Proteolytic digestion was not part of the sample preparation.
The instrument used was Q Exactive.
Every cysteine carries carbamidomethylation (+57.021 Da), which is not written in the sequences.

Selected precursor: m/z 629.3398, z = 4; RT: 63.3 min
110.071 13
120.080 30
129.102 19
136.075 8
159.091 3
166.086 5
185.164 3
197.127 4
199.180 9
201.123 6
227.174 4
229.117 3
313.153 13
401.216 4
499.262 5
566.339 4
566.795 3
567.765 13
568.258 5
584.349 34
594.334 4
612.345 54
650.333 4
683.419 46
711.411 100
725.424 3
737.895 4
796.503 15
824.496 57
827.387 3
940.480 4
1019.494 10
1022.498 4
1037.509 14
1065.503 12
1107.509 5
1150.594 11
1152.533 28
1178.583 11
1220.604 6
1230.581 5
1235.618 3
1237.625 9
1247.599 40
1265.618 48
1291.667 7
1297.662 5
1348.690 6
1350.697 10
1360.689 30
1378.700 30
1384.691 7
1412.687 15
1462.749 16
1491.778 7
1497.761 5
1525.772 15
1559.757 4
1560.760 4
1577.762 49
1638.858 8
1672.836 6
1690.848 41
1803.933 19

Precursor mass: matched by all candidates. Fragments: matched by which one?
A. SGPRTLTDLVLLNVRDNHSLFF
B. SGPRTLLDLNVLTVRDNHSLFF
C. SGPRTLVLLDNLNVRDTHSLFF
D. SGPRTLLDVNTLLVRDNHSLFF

C
Totals of matched b and y ions: 6 for A, 8 for B, 14 for C and 6 for D.

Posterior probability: 0.99
Fragment annotation: immonium H = 110.071; immonium F = 120.080; y1 = 166.086; LL-CO internal = 199.180; SL internal = 201.123; LL internal = 227.174; LD internal = 229.117; y2 = 313.153; b5 = 499.262; a6 = 584.349; b6-H2O = 594.334; b6 = 612.345; y5 = 650.333; a7 = 683.419; b7 = 711.411; a8 = 796.503; b8 = 824.496; y8 = 1022.498; y10 = 1235.618; y11 = 1348.690; y12 = 1462.749; y13-H2O = 1559.757; y13-H2O 13C = 1560.760; y13 = 1577.762; y14-H2O = 1672.836; y14 = 1690.848; y15 = 1803.933